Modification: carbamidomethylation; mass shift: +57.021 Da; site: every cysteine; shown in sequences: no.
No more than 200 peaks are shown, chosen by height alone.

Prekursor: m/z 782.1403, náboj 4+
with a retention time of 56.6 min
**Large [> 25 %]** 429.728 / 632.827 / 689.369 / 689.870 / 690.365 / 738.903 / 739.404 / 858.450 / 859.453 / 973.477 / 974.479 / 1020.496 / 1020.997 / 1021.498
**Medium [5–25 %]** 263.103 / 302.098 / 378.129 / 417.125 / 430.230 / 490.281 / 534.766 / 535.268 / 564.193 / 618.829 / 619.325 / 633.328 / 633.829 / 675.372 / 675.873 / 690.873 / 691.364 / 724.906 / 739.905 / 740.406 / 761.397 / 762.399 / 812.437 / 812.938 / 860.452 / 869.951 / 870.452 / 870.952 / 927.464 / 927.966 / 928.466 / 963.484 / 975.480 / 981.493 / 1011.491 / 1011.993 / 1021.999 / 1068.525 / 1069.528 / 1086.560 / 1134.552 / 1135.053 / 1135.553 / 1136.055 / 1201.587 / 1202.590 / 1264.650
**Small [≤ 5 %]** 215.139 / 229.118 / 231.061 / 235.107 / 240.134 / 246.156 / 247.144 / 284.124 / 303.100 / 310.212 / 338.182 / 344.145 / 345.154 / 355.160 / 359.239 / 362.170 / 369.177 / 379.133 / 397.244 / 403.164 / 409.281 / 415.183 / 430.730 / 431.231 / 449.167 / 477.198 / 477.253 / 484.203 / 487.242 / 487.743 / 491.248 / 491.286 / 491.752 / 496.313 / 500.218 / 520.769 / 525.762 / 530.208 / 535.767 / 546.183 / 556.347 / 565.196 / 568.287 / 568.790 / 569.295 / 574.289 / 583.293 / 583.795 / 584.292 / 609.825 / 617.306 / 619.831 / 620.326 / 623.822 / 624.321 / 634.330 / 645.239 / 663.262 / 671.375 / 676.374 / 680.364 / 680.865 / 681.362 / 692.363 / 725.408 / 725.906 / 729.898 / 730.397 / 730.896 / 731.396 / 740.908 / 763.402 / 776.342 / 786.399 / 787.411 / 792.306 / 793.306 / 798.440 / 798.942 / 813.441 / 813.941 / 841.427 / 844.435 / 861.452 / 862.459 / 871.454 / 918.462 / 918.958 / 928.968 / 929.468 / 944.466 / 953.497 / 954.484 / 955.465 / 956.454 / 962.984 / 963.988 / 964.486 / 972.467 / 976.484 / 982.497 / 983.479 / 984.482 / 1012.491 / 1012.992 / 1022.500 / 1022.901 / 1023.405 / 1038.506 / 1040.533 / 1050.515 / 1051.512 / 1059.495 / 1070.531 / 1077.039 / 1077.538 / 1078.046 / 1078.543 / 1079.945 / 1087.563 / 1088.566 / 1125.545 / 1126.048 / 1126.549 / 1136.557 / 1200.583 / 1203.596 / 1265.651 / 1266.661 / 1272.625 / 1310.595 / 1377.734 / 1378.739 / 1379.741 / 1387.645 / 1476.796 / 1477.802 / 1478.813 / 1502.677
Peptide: RVTMELGGHSPVLVFDDADIDPAAEMLAR
Certainty: secure
Other possibilities: none in contention
Calculated monoisotopic mass: 3124.5322 Da
Residues the ladder does not order: R1-E5, A28-R29
Fragment assignments: 229.118 (internal-DI), 231.061 (internal-DD), 235.107 (internal-FD-CO), 240.134 (internal-PAA), 246.156 (y2), 247.144 (internal-VF), 263.103 (internal-FD), 284.124 (internal-DPA), 302.098 (internal-DDA), 303.100 (internal-DDA+i), 310.212 (internal-PVL), 344.145 (internal-DID), 355.160 (internal-DPAA), 359.239 (y3), 362.170 (internal-VFD), 369.177 (internal-PAAE), 378.129 (internal-FDD), 379.133 (internal-FDD+i), 397.244 (internal-SPVL), 403.164 (internal-AAEM), 409.281 (internal-PVLV), 415.183 (internal-DADI), 417.125 (internal-DDAD), 429.728 (y8(2+)), 430.230 (y8(2+)+i), 430.730 (y8(2+)+2i), 431.231 (y8(2+)+3i), 449.167 (internal-FDDA), 477.198 (internal-VFDD), 487.242 (y9(2+)), 487.743 (y9(2+)+i), 490.281 (y4), 491.248 (b9(2+)), 491.286 (y4+i), 491.752 (b9(2+)+i), 500.218 (internal-PAAEM), 525.762 (b10-H2O(2+)), 534.766 (b10(2+)), 535.268 (b10(2+)+i), 535.767 (b10(2+)+2i), 556.347 (internal-PVLVF), 574.289 (b11-H2O(2+)), 583.293 (b11(2+)), 583.795 (b11(2+)+i), 584.292 (b11(2+)+2i), 617.306 (b5), 619.325 (y5), 620.326 (y5+i), 623.822 (b12-H2O(2+)), 624.321 (b12-H2O(2+)+i), 632.827 (b12(2+)), 633.328 (b12(2+)+i), 633.829 (b12(2+)+2i), 634.330 (b12(2+)+3i), 671.375 (internal-PVLVFD), 680.364 (b13-H2O(2+)), 680.865 (b13-H2O(2+)+i), 681.362 (b13-H2O(2+)+2i), 689.369 (b13(2+)), 689.870 (b13(2+)+i), 690.365 (b13(2+)+2i), 690.873 (b13(2+)+3i), 729.898 (b14-H2O(2+)), 730.397 (b6), 731.396 (b6+i), 738.903 (b14(2+)), 739.404 (b14(2+)+i), 739.905 (b14(2+)+2i), 740.406 (b14(2+)+3i), 761.397 (y7), 762.399 (y7+i), 763.402 (y7+2i), 812.437 (b15(2+)), 812.938 (b15(2+)+i), 813.441 (b15(2+)+2i), 813.941 (b15(2+)+3i), 841.427 (y8-NH3), 844.435 (b8), 858.450 (y8), 859.453 (y8+i), 860.452 (y8+2i), 861.452 (y8+3i), 869.951 (b16(2+)), 870.452 (b16(2+)+i), 870.952 (b16(2+)+2i), 871.454 (b16(2+)+3i), 918.462 (b17-H2O(2+)), 918.958 (b17-H2O(2+)+i), 927.464 (b17(2+)), 927.966 (b17(2+)+i), 928.466 (b17(2+)+2i), 928.968 (b17(2+)+3i), 953.497 (a9), 955.465 (y9-H2O), 956.454 (y9-NH3), 962.984 (b18(2+)), 963.484 (b9-H2O), 964.486 (b9-H2O+i), 972.467 (y18-NH3(2+)), 973.477 (y9), 974.479 (y9+i), 975.480 (y9+2i), 976.484 (y9+3i), 981.493 (b9), 982.497 (b9+i), 1011.491 (b19-H2O(2+)), 1011.993 (b19-H2O(2+)+i), 1012.491 (b19-H2O(2+)+2i), 1012.992 (b19-H2O(2+)+3i), 1020.496 (b19(2+)), 1020.997 (b19(2+)+i), 1021.498 (b19(2+)+2i), 1021.999 (b19(2+)+3i), 1040.533 (a10), 1050.515 (b10-H2O), 1051.512 (b10-H2O+i), 1068.525 (b10), 1069.528 (b10+i), 1070.531 (b10+2i), 1077.039 (b20(2+)), 1077.538 (b20(2+)+i), 1078.046 (b20(2+)+2i), 1078.543 (b20(2+)+3i), 1086.560 (y10), 1087.563 (y10+i), 1088.566 (y10+2i), 1125.545 (b21-H2O(2+)), 1126.048 (b21-H2O(2+)+i), 1126.549 (b21-H2O(2+)+2i), 1134.552 (b21(2+)), 1135.053 (b21(2+)+i), 1135.553 (b21(2+)+2i), 1136.055 (b21(2+)+3i), 1201.587 (y11), 1202.590 (y11+i), 1203.596 (y11+2i), 1264.650 (b12), 1265.651 (b12+i), 1266.661 (b12+2i), 1272.625 (y12), 1377.734 (b13), 1378.739 (b13+i), 1379.741 (b13+2i), 1387.645 (y13), 1476.796 (b14), 1477.802 (b14+i), 1478.813 (b14+2i), 1502.677 (y14)

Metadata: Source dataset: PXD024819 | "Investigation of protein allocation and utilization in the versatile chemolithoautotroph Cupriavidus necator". The origin of the sample is Cupriavidus necator H16. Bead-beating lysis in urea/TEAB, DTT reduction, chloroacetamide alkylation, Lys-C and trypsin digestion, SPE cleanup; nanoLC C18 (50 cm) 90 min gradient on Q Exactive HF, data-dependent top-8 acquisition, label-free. Recorded for this sample: strain: H16 (DSM 428); genome: GCA_000009285.2; material: whole cells; setting: chemostat steady state; medium: minimal medium, ammonium limitation (fructose carbon source); dilution rate: 0.20 per hour. Enzyme: trypsin. Instrument: Q Exactive HF; fragmentation: HCD.